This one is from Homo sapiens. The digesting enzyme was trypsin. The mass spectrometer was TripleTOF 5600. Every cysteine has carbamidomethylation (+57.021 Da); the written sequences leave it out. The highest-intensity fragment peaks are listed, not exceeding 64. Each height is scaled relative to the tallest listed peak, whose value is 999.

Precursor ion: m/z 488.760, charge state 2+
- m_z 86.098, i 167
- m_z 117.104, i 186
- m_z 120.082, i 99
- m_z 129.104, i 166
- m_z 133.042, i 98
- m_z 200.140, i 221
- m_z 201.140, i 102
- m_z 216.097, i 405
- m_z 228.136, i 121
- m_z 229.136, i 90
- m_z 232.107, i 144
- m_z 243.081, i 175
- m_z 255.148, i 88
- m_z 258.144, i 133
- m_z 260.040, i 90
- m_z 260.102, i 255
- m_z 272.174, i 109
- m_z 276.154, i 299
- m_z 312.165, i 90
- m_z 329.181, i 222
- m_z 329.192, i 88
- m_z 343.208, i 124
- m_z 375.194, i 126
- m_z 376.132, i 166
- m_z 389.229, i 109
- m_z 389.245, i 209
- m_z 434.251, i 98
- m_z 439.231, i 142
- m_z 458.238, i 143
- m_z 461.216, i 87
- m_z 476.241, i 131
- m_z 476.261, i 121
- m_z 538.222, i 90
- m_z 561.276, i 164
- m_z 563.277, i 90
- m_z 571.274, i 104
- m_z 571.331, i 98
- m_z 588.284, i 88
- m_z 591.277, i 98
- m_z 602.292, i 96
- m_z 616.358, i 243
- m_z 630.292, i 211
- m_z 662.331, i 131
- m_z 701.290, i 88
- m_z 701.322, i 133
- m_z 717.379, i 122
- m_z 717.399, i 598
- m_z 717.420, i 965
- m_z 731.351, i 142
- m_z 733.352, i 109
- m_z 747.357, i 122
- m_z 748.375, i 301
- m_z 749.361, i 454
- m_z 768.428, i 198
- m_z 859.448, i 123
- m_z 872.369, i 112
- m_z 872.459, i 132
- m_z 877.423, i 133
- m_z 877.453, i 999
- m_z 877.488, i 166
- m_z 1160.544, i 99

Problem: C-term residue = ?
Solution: Lysine, symbol K.

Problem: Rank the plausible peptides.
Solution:
1. VCTNIIEK, very high

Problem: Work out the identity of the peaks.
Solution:
* 86.098 = imm(L/I)
* 129.104 = y1-H2O
* 258.144 = y2-H2O
* 260.102 = b2
* 276.154 = y2
* 376.132 = int. CTN
* 389.245 = y3
* 439.231 = y7^2
* 588.284 = b5
* 616.358 = y5
* 717.420 = y6
* 859.448 = y7-H2O
* 877.453 = y7

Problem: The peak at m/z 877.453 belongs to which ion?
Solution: The peak at m/z 877.453 comes from y7, that is, the last 7 residues (CTNIIEK), charge 1+.

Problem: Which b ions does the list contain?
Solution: b2 and b5.

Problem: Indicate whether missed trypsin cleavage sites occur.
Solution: It has none.